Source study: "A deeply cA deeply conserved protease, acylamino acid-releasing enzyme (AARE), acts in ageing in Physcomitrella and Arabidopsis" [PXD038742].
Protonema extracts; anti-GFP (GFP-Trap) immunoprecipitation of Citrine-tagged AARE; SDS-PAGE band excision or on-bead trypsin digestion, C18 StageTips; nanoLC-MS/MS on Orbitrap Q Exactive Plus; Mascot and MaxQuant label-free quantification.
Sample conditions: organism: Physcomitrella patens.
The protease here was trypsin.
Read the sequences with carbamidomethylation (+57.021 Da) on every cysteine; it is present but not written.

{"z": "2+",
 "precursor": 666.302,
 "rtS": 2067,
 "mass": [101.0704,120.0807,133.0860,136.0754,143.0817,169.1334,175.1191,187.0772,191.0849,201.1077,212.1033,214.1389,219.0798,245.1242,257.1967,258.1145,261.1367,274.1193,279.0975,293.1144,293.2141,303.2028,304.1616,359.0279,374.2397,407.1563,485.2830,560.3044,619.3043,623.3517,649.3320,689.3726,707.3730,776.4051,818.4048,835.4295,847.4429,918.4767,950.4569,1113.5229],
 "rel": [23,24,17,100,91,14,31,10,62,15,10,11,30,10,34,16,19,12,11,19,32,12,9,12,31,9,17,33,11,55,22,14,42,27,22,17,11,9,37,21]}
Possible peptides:
#1 SMYDQFGEAGVK: high
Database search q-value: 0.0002
Protein match: Uncharacterized protein (LOC112275213, A0A2K1IP88)
Residues: 193-204
Neutral mass: 1330.589 Da
Explained peaks:
  101.0704 Q immonium
  120.0807 F immonium
  136.0754 Y immonium
  191.0849 a2
  219.0798 b2
  279.0975 int YD
  303.2028 y3
  374.2397 y4
  407.1563 int YDQ
  560.3044 y6
  707.3730 y7
  818.4048 y8-NH3
  835.4295 y8
  950.4569 y9
  1113.5229 y10